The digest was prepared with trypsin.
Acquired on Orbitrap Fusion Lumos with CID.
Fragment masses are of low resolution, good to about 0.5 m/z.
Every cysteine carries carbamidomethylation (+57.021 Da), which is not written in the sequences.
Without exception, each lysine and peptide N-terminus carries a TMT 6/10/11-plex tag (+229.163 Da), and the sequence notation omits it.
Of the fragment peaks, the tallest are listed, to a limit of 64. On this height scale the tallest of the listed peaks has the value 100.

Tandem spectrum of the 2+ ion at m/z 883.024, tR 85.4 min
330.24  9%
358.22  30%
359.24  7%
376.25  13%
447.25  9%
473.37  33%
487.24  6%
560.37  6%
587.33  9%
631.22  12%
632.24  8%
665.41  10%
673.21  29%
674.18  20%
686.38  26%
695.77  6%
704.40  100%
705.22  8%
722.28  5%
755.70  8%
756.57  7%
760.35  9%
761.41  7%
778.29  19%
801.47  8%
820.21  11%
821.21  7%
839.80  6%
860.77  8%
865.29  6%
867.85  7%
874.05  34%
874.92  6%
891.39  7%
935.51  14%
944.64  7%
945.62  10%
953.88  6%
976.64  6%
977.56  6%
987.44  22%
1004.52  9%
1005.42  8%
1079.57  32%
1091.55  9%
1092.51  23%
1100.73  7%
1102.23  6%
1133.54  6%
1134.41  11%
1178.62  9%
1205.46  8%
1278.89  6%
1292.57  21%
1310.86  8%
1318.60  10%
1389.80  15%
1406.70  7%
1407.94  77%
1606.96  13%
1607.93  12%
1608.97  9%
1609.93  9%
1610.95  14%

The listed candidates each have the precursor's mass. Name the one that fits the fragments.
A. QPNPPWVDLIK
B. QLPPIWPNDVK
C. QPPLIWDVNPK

Choose C, QPPLIWDVNPK. The counts of b and y ions that match are 6 for A, 10 for B and 17 for C.

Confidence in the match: 0.99
Fragment matches:
m/z 330.24: a1
m/z 358.22: b1
m/z 376.25: y1
m/z 473.37: y2
m/z 587.33: y3
m/z 665.41: b4
m/z 686.38: y4
m/z 704.40: y10 2+
m/z 801.47: y5
m/z 874.05: p-H2O 2+
m/z 987.44: y6
m/z 1079.57: b7
m/z 1100.73: y7
m/z 1178.62: b8
m/z 1292.57: b9
m/z 1310.86: y9
m/z 1389.80: b10
m/z 1407.94: y10